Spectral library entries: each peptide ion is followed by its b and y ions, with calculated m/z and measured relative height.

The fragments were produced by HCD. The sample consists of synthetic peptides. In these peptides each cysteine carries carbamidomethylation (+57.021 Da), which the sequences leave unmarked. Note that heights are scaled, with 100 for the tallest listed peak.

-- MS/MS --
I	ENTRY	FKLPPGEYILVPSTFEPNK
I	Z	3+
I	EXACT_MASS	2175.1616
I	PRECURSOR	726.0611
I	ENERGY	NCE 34
1. m/z:147.113 h:33 ann:y1
2. m/z:244.129 h:9 ann:y4++
3. m/z:261.156 h:7 ann:y2
4. m/z:276.171 h:16 ann:b2
5. m/z:358.208 h:48 ann:y3
6. m/z:385.216 h:7 ann:b7++
7. m/z:460.230 h:28 ann:y8++
8. m/z:466.747 h:6 ann:b8++
9. m/z:735.367 h:11 ann:y6
10. m/z:769.424 h:11 ann:b7
11. m/z:822.399 h:17 ann:y7
12. m/z:919.452 h:100 ann:y8
13. m/z:932.488 h:24 ann:b8
14. m/z:1045.572 h:21 ann:b9
15. m/z:1131.604 h:8 ann:y10
16. m/z:1158.656 h:16 ann:b10
17. m/z:1257.724 h:9 ann:b11

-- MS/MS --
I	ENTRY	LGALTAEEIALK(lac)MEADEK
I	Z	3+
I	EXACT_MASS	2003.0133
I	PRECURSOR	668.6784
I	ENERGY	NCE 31
1. m/z:147.113 h:33 ann:y1
2. m/z:171.113 h:31 ann:b2
3. m/z:242.150 h:56 ann:b3
4. m/z:276.155 h:44 ann:y2
5. m/z:355.234 h:18 ann:b4
6. m/z:361.655 h:10 ann:y6++
7. m/z:391.182 h:43 ann:y3
8. m/z:456.282 h:17 ann:b5
9. m/z:461.713 h:9 ann:y7++
10. m/z:462.219 h:22 ann:y4
11. m/z:518.255 h:20 ann:y8++
12. m/z:527.319 h:17 ann:b6
13. m/z:553.774 h:11 ann:y9++
14. m/z:591.262 h:29 ann:y5
15. m/z:656.361 h:19 ann:b7
16. m/z:707.387 h:5 ann:b13++
17. m/z:722.303 h:100 ann:y6
18. m/z:785.404 h:31 ann:b8
19. m/z:807.426 h:3 ann:b15++
20. m/z:881.943 h:11 ann:y15++
21. m/z:898.488 h:18 ann:b9
22. m/z:922.419 h:69 ann:y7
23. m/z:969.525 h:18 ann:b10
24. m/z:1035.503 h:36 ann:y8
25. m/z:1082.609 h:10 ann:b11
26. m/z:1106.540 h:36 ann:y9
27. m/z:1348.667 h:6 ann:y11

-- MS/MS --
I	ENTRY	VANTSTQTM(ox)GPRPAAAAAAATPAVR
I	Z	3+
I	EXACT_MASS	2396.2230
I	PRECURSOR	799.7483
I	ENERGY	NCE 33
1. m/z:171.113 h:34 ann:b2
2. m/z:175.119 h:17 ann:y1
3. m/z:285.156 h:21 ann:b3
4. m/z:386.203 h:9 ann:b4
5. m/z:442.277 h:19 ann:y4
6. m/z:473.235 h:3 ann:b5
7. m/z:543.325 h:13 ann:y5
8. m/z:614.362 h:21 ann:y6
9. m/z:685.399 h:31 ann:y7
10. m/z:695.899 h:16 ann:y15++
11. m/z:724.410 h:56 ann:y16++
12. m/z:756.436 h:25 ann:y8
13. m/z:797.928 h:27 ann:y17++
14. m/z:827.473 h:16 ann:y9
15. m/z:848.452 h:52 ann:y18++
16. m/z:898.510 h:13 ann:y10
17. m/z:912.481 h:46 ann:y19++
18. m/z:963.005 h:88 ann:y20++
19. m/z:969.548 h:9 ann:y11
20. m/z:1006.521 h:100 ann:y21++
21. m/z:1057.045 h:40 ann:y22++
22. m/z:1062.529 h:3 ann:b23++
23. m/z:1114.066 h:31 ann:y23++
24. m/z:1137.637 h:22 ann:y13
25. m/z:1149.585 h:15 ann:y24++

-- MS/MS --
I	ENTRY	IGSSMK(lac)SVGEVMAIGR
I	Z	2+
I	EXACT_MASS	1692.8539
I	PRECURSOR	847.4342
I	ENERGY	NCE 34
1. m/z:171.113 h:28 ann:b2
2. m/z:175.119 h:54 ann:y1
3. m/z:232.140 h:52 ann:y2
4. m/z:258.145 h:12 ann:b3
5. m/z:345.224 h:18 ann:y3
6. m/z:416.262 h:27 ann:y4
7. m/z:646.370 h:52 ann:y6
8. m/z:1349.692 h:100 ann:y12